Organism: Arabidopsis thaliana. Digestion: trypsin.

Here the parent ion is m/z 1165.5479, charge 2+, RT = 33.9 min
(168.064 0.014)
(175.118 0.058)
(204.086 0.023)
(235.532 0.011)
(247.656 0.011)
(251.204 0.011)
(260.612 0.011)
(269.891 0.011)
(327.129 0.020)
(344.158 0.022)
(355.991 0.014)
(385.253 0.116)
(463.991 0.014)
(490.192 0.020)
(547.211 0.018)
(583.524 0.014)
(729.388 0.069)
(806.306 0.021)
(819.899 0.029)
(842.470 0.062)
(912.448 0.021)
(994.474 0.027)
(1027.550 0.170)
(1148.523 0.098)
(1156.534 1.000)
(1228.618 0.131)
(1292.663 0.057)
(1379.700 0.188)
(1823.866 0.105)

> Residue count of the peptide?
Residue count: 20.

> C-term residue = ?
That is arginine (R).

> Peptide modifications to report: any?
No, none.

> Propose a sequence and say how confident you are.
QSQYGQMQSQHGQLQSEPIR, 99%

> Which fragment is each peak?
precursor-18^2 (1156.53); y12 (1379.70); y9 (1027.55); y3 (385.25); y16 (1823.87); y6 (729.39); y7 (842.47); y1 (175.12); y11 (1292.66); y14^2 (819.90); b3 (344.16); b7-17 (806.31); y16^2 (912.45); b3-17 (327.13); b4-17 (490.19); b5-17 (547.21)